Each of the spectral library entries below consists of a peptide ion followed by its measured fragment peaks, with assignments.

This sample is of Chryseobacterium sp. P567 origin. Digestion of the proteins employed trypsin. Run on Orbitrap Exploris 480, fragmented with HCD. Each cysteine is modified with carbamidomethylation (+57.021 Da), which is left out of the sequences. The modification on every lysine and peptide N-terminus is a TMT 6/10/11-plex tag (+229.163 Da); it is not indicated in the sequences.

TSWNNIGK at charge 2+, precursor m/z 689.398
110.071 51
135.631 41
135.742 28
135.965 25
136.075 33
159.091 25 imm(W)
173.149 76
175.156 98
186.153 38
188.159 73
202.078 196
230.170 999 whole tag
248.180 46
287.191 69
303.223 181 a1
331.218 384 b1
376.276 234 y1
390.255 92 a2
400.239 52 b2-H2O
418.250 302 b2
433.297 711 y2
502.204 31 internal-SWNN
505.299 29
534.863 27
546.380 233 y3
576.334 245 a3
586.319 27 b3-H2O
604.328 166 b3
621.354 34
643.398 56 y4-NH3
660.423 279 y4
665.879 26
666.886 38
667.384 133
671.388 28
671.881 36
674.391 29
680.392 237 precursor-H2O++
680.885 621 precursor-NH3++
718.371 270 b4
735.396 40
757.441 72 y5-NH3
761.414 29
774.465 347 y5
785.432 35
787.391 25
804.417 111 a5
832.413 467 b5
917.503 141 a6
945.497 303 b6
960.545 197 y6
1002.517 126 b7
1020.530 128
1030.550 41 y7-NH3
1047.577 332 y7
1131.605 39
1148.625 271
1175.638 26
1185.626 28
1202.646 114
1203.638 197
1219.663 391
1220.663 975
1223.670 510
Certainty: 99%

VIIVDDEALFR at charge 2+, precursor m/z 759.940
110.071 48
112.086 46 imm(R-NH3)
120.080 230 imm(F)
136.076 145
158.092 63 y1-NH3
173.150 53
175.119 308 y1
175.156 49
188.159 45
190.097 47
202.077 390
230.170 999 whole tag
248.643 62
279.134 195
301.243 418 a1
305.160 141 y2-NH3
322.187 66 y2
329.238 721 b1
345.197 52
360.103 43 internal-DDE
376.275 202
414.327 46 a2
418.245 64 y3-NH3
442.322 449 b2
477.323 70
492.303 82
506.308 213 y4
513.358 54
555.406 260 b3
573.321 185
590.410 59
591.367 66
615.863 58
626.437 78
629.862 138
635.350 482 y5
654.474 142 b4
720.412 132
750.377 399 y6
750.932 49 precursor-H2O++
756.514 47
769.500 223 b5
800.543 173
865.403 103 y7
884.527 346 b6
913.518 48
928.469 55
929.459 46
929.583 43
964.471 183 y8
1013.570 202 b7
1028.650 45
1029.509 67
1030.505 73
1077.555 321 y9
1084.606 299 b8
1190.639 503 y10
1197.689 84 b9
1289.709 157
1346.709 42
1360.757 82
1361.745 216
1362.743 341
1364.752 424
Certainty: 99%

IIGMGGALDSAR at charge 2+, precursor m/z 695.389
112.087 41 imm(R-NH3)
113.071 23
114.066 22
115.086 32
116.070 38
116.393 38
117.511 22
158.092 145 y1-NH3
159.076 34 internal-SA
173.149 51
175.119 434 y1
175.156 33
186.152 34
188.159 39
202.077 138
229.129 67 y2-NH3
229.166 26
230.170 899 whole tag
246.156 58 y2
256.092 25
315.178 26 y3-H2O
315.259 495 a1
316.162 74 y3-NH3
333.188 999 y3
342.272 34
343.254 721 b1
351.215 44
379.725 58
415.243 46
428.343 56 a2
431.188 74 y4-NH3
448.214 58 y4
456.338 305 b2
487.233 33
513.359 193 b3
544.269 25 y5-NH3
616.405 61 a4
644.399 150 b4
674.379 27
686.384 84 precursor-H2O++
689.357 48 y7
701.421 94 b5
746.378 160 y8
758.442 218 b6
801.484 74 a7
829.478 400 b7
877.417 102 y9
917.413 28 y10-NH3
934.439 576 y10
942.562 107 b8
1029.516 22 y11-H2O
1030.499 24 y11-NH3
1047.523 828 y11
1057.590 457 b9
1126.611 33 b10-H2O
1144.621 86 b10
1160.608 184
1214.619 32
1215.636 79
1217.632 53
1231.644 164
1232.645 385
1233.646 409
1235.652 483
Certainty: 99%